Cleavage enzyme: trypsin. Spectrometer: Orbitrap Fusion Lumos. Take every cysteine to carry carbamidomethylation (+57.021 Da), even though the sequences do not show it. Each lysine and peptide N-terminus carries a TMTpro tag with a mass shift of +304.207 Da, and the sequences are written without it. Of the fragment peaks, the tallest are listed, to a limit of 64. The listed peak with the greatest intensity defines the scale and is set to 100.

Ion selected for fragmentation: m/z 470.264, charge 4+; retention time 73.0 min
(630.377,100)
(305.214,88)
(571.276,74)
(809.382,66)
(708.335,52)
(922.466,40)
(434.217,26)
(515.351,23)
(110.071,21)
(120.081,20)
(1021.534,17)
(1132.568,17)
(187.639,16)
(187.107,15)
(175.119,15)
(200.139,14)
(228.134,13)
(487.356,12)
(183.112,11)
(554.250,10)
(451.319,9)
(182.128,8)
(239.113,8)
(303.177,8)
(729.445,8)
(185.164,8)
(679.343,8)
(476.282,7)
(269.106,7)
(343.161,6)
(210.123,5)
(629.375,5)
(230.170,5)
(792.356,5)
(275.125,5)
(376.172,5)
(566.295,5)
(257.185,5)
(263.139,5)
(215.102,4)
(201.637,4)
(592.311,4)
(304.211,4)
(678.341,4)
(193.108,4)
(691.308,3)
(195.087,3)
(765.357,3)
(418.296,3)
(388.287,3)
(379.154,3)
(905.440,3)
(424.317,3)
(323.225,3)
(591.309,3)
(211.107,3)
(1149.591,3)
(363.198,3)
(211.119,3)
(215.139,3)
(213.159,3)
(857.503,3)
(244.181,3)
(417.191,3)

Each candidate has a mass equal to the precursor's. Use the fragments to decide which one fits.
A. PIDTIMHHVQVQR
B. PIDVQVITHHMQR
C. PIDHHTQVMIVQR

Candidate B. Count the b and y ions that match: 5 for A, 13 for B and 4 for C.

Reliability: 0.99
Fragment assignments:
imm H: 110.071
y1: 175.119
internal VI-CO: 185.164
internal DV-CO: 187.107
internal VQ-CO: 200.139
internal TH-CO: 211.119
internal VI: 213.159
internal DV: 215.102
internal IT: 215.139
internal VQ: 228.134
internal TH: 239.113
internal HM: 269.106
internal HH: 275.125
y2: 303.177
whole tag: 305.214
internal DVQ: 343.161
internal THH: 376.172
y3-NH3: 417.191
y3: 434.217
a2: 487.356
b2: 515.351
y4-NH3: 554.250
y9-H2O++: 566.295
y4: 571.276
b3: 630.377
y5-NH3: 691.308
y5: 708.335
b4: 729.445
y6-NH3: 792.356
y6: 809.382
b5: 857.503
y7-NH3: 905.440
y7: 922.466
y8: 1021.534
y9-NH3: 1132.568
y9: 1149.591